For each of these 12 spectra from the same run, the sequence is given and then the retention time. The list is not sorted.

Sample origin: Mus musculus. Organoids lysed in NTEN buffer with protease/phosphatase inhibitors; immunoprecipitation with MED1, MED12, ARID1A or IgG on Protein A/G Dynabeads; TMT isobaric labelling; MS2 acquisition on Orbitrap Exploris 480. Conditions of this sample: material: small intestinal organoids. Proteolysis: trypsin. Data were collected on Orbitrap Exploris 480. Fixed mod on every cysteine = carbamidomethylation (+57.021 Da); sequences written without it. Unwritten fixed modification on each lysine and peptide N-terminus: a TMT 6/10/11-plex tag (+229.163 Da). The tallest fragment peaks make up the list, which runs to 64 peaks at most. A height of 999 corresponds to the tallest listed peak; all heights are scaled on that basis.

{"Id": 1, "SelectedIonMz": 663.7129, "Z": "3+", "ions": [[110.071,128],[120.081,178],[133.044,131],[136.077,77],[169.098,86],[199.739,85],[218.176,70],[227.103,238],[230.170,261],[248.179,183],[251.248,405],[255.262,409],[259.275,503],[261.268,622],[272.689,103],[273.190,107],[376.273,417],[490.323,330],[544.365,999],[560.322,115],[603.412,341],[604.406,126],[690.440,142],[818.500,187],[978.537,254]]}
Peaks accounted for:
y1	376.27
y3	544.37
y3²⁺	272.69
b2	490.32
b3	603.41
b4	690.44
b5	818.50
b6	978.54
internal PA	169.10
internal PE	227.10
immonium F	120.08
immonium C(cam)	133.04
whole tag	230.17
Best hit: FILSQCPEAGLPAK
Confidence: 99%
Also possible: none
Eluted at 102.5 min

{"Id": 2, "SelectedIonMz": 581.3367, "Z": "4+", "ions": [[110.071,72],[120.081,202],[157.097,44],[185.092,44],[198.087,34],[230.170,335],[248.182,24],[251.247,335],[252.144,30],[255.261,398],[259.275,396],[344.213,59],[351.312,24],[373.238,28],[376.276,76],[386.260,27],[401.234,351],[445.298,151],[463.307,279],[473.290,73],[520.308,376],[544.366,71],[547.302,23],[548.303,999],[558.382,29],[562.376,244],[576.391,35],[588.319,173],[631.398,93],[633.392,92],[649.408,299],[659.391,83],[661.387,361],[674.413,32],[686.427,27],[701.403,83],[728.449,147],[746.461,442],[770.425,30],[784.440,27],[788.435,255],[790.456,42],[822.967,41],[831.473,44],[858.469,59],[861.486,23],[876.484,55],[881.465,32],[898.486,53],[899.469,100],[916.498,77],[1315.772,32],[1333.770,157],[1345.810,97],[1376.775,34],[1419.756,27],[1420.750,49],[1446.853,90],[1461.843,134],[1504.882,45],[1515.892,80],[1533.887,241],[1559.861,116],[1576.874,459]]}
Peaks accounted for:
y1	376.28
y2	463.31
y3	562.38
y4	649.41
y5	746.46
y6	861.49
y8	1333.77
y9	1446.85
y10	1533.89
y11²⁺	831.47
b1	344.21
b2	401.23
b3	548.30
b4	661.39
b6	876.48
b9	1461.84
b10	1576.87
y2-H2O	445.30
y3-H2O	544.37
y4-H2O	631.40
y5-H2O	728.45
y8-H2O	1315.77
y11-NH3²⁺	822.97
b6-H2O	858.47
a2	373.24
a3	520.31
a4	633.39
internal PS-CO	157.10
internal PS	185.09
internal KD	473.29
internal SLK	558.38
internal KDD	588.32
internal LKDD	701.40
immonium F	120.08
whole tag	230.17
Best hit: NGFIQSLKDDPSVSK
Confidence: 99%
Also possible: none
Eluted at 76.4 min

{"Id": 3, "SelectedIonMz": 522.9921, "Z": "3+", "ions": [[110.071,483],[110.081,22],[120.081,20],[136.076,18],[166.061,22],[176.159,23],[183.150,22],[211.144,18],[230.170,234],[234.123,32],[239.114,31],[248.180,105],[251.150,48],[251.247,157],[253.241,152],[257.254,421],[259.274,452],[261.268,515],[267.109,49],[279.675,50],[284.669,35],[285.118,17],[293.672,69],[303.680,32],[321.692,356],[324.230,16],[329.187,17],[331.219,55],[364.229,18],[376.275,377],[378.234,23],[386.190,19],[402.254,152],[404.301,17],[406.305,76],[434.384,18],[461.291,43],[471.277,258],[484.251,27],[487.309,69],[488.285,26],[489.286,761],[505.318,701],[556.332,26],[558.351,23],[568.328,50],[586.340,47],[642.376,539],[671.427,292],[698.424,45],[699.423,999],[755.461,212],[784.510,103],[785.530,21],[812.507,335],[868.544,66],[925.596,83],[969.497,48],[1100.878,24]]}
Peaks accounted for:
y1	376.28
y2	505.32
y3	642.38
y3²⁺	321.69
y4	755.46
y4²⁺	378.23
y5	868.54
b1	331.22
b2	402.25
b3	489.29
b4	586.34
b5	699.42
b6	812.51
b7	925.60
y2-H2O	487.31
b3-H2O	471.28
b4-H2O	568.33
a3	461.29
a5	671.43
a6	784.51
internal PI-CO	183.15
internal PI	211.14
internal HE-CO	239.11
internal LH	251.15
internal HE	267.11
internal PII	324.23
immonium H	110.07
whole tag	230.17
Best hit: TASPIILHEK
Confidence: 99%
Also possible: none
Eluted at 58.6 min

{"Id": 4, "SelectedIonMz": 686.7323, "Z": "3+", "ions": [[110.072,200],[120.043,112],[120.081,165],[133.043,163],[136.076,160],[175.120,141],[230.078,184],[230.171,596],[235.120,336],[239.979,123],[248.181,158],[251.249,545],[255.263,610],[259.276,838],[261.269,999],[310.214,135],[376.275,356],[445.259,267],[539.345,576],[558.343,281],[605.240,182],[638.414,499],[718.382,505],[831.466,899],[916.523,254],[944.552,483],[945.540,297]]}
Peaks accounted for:
y1	376.28
y2	539.35
y3	638.41
b2	445.26
b3	558.34
b4	718.38
b5	831.47
b6	944.55
internal PH	235.12
immonium H	110.07
immonium C(cam)	133.04
immonium Y	136.08
whole tag	230.17
Best hit: SQLCILLEPHVYK
Confidence: 99%
Also possible: none
Eluted at 96.2 min

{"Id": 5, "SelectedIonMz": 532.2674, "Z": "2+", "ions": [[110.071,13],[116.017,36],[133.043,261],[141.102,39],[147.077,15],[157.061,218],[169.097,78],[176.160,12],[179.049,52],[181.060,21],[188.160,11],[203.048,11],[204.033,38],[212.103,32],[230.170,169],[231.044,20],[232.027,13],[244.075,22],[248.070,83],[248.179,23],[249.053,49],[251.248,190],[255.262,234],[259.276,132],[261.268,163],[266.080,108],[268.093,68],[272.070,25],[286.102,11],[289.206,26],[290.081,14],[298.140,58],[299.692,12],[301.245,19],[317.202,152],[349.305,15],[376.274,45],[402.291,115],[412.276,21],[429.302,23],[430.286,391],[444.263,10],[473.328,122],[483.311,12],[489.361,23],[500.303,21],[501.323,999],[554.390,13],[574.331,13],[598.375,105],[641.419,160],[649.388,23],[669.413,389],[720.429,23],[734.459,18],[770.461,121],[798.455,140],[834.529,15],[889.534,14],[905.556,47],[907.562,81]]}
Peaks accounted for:
y2	266.08
b1	317.20
b2	430.29
b3	501.32
b4	598.38
b5	669.41
b6	798.46
y2-H2O	248.07
b2-H2O	412.28
b3-H2O	483.31
a1	289.21
a2	402.29
a3	473.33
a5	641.42
a6	770.46
internal AP-CO	141.10
internal AP	169.10
internal EC-H2O	272.07
internal EC	290.08
internal PAE	298.14
immonium C(cam)	133.04
whole tag	230.17
Best hit: SLAPAECS
Confidence: 99%
Also possible: none
Eluted at 57.1 min

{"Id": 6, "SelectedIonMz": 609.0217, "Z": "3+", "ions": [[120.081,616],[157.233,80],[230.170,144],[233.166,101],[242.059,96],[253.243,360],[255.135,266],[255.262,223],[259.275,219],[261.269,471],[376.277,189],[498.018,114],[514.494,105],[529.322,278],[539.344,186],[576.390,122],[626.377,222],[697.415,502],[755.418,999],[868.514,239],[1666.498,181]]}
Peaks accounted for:
y1	376.28
y2	539.34
y4	697.42
b3	529.32
b4	626.38
b5	755.42
b6	868.51
immonium F	120.08
whole tag	230.17
Best hit: ADLPEIFIASYK
Confidence: 99%
Also possible: none
Eluted at 125.2 min

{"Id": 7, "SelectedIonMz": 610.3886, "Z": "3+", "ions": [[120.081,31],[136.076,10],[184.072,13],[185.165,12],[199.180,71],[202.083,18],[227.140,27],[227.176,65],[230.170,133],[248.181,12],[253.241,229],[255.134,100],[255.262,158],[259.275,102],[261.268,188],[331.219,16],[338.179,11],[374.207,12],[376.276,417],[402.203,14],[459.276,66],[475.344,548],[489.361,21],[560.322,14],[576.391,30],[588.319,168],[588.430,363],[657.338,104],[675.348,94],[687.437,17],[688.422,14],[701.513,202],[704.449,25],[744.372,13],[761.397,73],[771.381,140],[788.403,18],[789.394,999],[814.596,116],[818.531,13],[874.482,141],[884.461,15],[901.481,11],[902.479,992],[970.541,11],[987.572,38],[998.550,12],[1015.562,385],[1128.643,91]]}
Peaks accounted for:
y1	376.28
y2	475.34
y3	588.43
y4	701.51
y5	814.60
b1	331.22
b2	459.28
b3	588.32
b4	675.35
b5	789.39
b6	902.48
b7	1015.56
b8	1128.64
b4-H2O	657.34
b5-H2O	771.38
b6-H2O	884.46
a3	560.32
a5	761.40
a6	874.48
a7	987.57
internal SN-H2O	184.07
internal LL-CO	199.18
internal SN	202.08
internal LL	227.18
whole tag	230.17
Best hit: TQESNLLLLLVK
Confidence: 99%
Also possible: none
Eluted at 131.6 min

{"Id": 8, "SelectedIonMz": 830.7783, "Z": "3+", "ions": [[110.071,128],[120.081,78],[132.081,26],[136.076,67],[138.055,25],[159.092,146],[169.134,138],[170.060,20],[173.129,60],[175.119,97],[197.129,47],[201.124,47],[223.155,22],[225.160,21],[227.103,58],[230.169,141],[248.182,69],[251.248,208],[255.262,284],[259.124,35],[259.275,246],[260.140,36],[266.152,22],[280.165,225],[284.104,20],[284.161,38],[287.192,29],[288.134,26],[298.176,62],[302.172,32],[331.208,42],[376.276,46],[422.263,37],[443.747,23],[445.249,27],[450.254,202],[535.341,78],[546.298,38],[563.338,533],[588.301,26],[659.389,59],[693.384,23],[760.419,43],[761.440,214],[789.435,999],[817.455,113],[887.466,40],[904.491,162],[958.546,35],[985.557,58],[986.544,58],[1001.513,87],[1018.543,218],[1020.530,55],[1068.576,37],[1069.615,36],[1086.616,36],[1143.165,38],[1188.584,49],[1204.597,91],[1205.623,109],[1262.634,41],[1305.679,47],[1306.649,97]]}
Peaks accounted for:
y1	175.12
y3	331.21
y4	445.25
y5	546.30
y6	659.39
y7	760.42
y8	817.46
y9	904.49
y10	1018.54
y11	1204.60
y12	1305.68
b1	287.19
b2	450.25
b3	563.34
b5	789.44
b7	985.56
b8	1086.62
y9-NH3	887.47
y9-H2O²⁺	443.75
y10-NH3	1001.51
b8-H2O	1068.58
a2	422.26
a3	535.34
a5	761.44
internal PV-CO	169.13
internal VT-CO	173.13
internal PV	197.13
internal VT	201.12
internal PE	227.10
internal TW-CO	260.14
internal PVT-H2O	280.17
internal TVT-H2O	284.16
internal TW	288.13
internal PVT	298.18
internal TVT	302.17
immonium Y	136.08
immonium W	159.09
whole tag	230.17
Best hit: GYLPEPVTVTWNSGTLTNGVR
Confidence: 99%
Also possible: none
Eluted at 113.5 min

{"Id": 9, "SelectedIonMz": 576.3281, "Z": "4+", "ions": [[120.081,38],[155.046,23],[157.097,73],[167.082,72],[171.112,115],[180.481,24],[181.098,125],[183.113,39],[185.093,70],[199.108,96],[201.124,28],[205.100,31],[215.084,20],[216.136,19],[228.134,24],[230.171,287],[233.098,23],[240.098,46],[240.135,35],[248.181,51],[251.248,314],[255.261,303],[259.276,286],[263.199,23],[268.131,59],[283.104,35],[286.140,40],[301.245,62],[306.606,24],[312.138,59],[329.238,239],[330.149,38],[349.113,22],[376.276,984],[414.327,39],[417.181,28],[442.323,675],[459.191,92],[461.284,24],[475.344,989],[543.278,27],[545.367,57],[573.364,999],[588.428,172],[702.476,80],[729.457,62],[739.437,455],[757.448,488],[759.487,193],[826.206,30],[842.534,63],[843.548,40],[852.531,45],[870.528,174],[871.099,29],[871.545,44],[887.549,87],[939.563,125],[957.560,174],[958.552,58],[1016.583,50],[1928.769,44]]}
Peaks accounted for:
y1	376.28
y2	475.34
y3	588.43
y4	702.48
y5	759.49
y6	887.55
y7	1016.58
b1	329.24
b2	442.32
b3	573.36
b5	757.45
b6	870.53
b7	957.56
b5-H2O	739.44
b6-H2O	852.53
b7-H2O	939.56
a1	301.25
a2	414.33
a3	545.37
a5	729.46
a6	842.53
internal PS-CO	157.10
internal PS-H2O	167.08
internal PT-CO	171.11
internal PT-H2O	181.10
internal SL-H2O	183.11
internal PS	185.09
internal PT	199.11
internal SL	201.12
internal TM-CO	205.10
internal TM-H2O	215.08
internal NI	228.13
internal TM	233.10
internal SPT-H2O	268.13
internal SPT	286.14
internal PTM-H2O	312.14
internal PTM	330.15
internal SPTM	417.18
internal PTME	459.19
whole tag	230.17
Best hit: VLMPSLSPTMEQGNIVK
Confidence: 99%
Also possible: none
Eluted at 110.9 min

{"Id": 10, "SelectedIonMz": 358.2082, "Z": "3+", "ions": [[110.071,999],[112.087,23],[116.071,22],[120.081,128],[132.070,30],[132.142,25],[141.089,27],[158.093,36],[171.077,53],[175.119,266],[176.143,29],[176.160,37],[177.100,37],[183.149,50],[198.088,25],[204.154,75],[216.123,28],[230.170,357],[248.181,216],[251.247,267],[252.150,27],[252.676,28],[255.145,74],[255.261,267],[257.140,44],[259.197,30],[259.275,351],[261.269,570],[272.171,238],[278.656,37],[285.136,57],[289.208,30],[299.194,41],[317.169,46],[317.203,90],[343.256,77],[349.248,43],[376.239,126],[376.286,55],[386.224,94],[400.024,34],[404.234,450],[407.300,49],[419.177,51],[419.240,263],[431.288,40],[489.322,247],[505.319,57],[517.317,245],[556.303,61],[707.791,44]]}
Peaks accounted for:
y1	175.12
y2	272.17
y3	419.24
y4	556.30
y4²⁺	278.66
b1	317.20
b2	404.23
b3	517.32
y1-NH3	158.09
y2-NH3	255.15
b2-H2O	386.22
a1	289.21
a2	376.24
a3	489.32
internal HF-CO	257.14
internal HF	285.14
immonium H	110.07
immonium R-NH3	112.09
immonium F	120.08
whole tag	230.17
Best hit: SSLHFPR
Confidence: 98%
Also possible: none
Eluted at 47.2 min

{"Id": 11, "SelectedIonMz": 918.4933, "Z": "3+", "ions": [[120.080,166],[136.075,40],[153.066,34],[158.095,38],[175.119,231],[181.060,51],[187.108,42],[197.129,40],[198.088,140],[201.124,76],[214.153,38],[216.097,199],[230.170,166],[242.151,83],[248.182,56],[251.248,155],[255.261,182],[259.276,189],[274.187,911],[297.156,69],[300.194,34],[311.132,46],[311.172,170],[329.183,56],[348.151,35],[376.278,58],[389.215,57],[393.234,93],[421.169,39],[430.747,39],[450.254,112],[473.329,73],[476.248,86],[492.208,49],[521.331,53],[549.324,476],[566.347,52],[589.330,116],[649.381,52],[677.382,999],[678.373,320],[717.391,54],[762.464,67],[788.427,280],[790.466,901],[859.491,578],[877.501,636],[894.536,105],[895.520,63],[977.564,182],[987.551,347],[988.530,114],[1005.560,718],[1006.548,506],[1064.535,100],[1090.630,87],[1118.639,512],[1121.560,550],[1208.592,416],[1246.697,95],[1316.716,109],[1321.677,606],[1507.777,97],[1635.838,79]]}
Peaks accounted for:
y1	175.12
y2	274.19
y3	389.22
y4	476.25
y5	589.33
y6	717.39
y7	788.43
y9	1064.54
y10	1121.56
y11	1208.59
y12	1321.68
y14	1507.78
y15	1635.84
b1	393.23
b2	450.25
b3	549.32
b4	677.38
b5	790.47
b6	877.50
b7	1005.56
b8	1118.64
b9	1246.70
y1-NH3	158.10
b6-H2O	859.49
b7-H2O	987.55
b7-NH3	988.53
b10-NH3	1316.72
a3	521.33
a7	977.56
internal SV	187.11
internal SQ-H2O	198.09
internal LS	201.12
internal QL-CO	214.15
internal SQ	216.10
internal QL	242.15
internal SVI	300.19
internal QLS-H2O	311.17
internal QLS	329.18
internal SGFE	421.17
immonium F	120.08
immonium Y	136.08
whole tag	230.17
Best hit: YGVQLSQIQSVISGFEAQLSDVR
Confidence: 99%
Also possible: none
Eluted at 142.9 min

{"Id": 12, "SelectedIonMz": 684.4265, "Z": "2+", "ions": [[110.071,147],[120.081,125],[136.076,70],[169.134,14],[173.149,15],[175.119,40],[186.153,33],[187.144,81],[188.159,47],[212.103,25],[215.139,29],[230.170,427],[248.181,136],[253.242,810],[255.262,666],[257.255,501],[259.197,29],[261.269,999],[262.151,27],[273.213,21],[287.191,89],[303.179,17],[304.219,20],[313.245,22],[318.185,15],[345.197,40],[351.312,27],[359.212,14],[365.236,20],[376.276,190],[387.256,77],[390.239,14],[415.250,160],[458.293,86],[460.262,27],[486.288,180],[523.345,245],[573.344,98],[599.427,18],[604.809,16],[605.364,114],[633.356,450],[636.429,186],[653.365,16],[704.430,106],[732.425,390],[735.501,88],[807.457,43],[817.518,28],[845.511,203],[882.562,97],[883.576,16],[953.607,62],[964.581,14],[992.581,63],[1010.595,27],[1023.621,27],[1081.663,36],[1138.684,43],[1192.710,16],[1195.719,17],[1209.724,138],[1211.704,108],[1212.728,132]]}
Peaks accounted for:
y1	376.28
y2	523.35
y3	636.43
y4	735.50
y5	882.56
y6	953.61
y7	1081.66
b1	287.19
b2	415.25
b3	486.29
b4	633.36
b5	732.43
b6	845.51
b7	992.58
a1	259.20
a2	387.26
a3	458.29
a4	605.36
a5	704.43
a6	817.52
a7	964.58
immonium F	120.08
whole tag	230.17
Best hit: GQAFVIFK
Confidence: 99%
Also possible: none
Eluted at 98.5 min